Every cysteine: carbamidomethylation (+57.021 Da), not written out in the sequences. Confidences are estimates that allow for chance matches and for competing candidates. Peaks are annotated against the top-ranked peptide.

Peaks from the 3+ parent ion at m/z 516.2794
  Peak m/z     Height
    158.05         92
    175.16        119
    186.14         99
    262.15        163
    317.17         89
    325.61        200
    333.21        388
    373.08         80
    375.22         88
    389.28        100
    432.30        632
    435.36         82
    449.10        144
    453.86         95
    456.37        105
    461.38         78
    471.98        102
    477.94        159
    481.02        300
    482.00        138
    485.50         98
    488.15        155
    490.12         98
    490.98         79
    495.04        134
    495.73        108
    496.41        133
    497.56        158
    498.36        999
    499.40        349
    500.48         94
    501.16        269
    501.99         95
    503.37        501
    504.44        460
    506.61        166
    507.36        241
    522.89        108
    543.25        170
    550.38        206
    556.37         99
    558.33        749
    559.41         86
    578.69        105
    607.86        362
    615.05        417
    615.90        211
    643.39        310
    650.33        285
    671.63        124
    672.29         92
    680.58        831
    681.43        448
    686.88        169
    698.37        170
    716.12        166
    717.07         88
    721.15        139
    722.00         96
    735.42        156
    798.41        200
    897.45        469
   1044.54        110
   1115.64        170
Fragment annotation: 175.16 y1; 262.15 y2; 333.21 y3; 375.22 y7(2+); 432.30 y4; 488.15 y9(2+); 503.37 y5; 522.89 b9(2+); 558.33 b10(2+); 607.86 b11(2+); 643.39 b12(2+); 650.33 y6; 686.88 b13(2+); 798.41 b7; 897.45 b8; 1044.54 b9; 1115.64 b10
Leading candidate: VPFLDPEVFAVASR (almost certain)
Chemical formula: C73H111N17O20; Calculated mass: 1545.8191 Da; Mass error: -1.8 ppm; Intensity explained: 36%; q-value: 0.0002; Order not shown by the fragments: V1-D5, P6-E7

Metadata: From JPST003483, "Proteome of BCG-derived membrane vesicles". Material from Mycobacterium tuberculosis variant bovis BCG was analysed. The protease here was trypsin. The mass spectrometer used for acquisition was LTQ Orbitrap Velos Pro. Fragment m/z values are accurate only to about 0.5.